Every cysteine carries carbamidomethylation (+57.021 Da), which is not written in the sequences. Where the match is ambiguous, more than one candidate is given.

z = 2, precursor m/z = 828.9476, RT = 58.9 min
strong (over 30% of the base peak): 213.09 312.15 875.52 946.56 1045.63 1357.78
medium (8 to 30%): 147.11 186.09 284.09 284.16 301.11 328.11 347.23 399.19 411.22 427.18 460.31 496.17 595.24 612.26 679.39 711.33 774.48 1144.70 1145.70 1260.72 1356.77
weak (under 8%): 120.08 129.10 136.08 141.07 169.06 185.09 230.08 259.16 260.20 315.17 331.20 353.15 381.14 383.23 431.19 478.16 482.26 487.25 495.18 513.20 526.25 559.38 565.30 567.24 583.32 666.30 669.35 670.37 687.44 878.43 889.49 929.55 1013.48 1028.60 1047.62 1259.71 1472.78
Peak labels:
y1 +K: 147.11
y2 +L: 260.20
y3 +S: 347.23
y4 +L: 460.31
y5 +V: 559.38
y6 +Q: 687.44
y7 +S: 774.48
y8 +T: 875.52
y9 +A: 946.56
y10 +V: 1045.63
y11 +V: 1144.70
y12 +D: 1259.71
y13 +P: 1356.77
b2 +AN: 186.09
b3 +D: 301.11
b5 +PD: 513.20
b6 +V: 612.26
b7 +V: 711.33
y1-H2O: 129.10
y10-NH3: 1028.60
b2-NH3: 169.06
b3-NH3: 284.09
b4-NH3: 381.14
b5-H2O: 495.18
b5-NH3: 496.17
b6-NH3: 595.24
internal-DP-CO: 185.09
internal-DP: 213.09
internal-ND: 230.08
internal-PDV: 312.15
internal-SQV: 315.17
internal-DPD: 328.11
internal-PDVV: 411.22
internal-DPDV: 427.18
internal-PDVVA: 482.26
y11 13C: 1145.70
Suggested sequence: ANDPDVVATSQVLSLK
Assignment confidence: almost certain
Runners-up: nothing close
Modifications: none
Chemical formula: C71H121N19O26
Calculated monoisotopic mass: 1655.8730 Da
Precursor mass error: +4.6 ppm
Intensity explained: 77%
Bond coverage: 14 of 15
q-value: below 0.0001
Neutral mass: 1655.881 Da
Residues whose order the peaks leave open: A1-N2

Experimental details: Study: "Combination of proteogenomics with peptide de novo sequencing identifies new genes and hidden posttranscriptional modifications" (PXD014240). The sample material stems from Sordaria macrospora. Proteolysis was carried out with trypsin.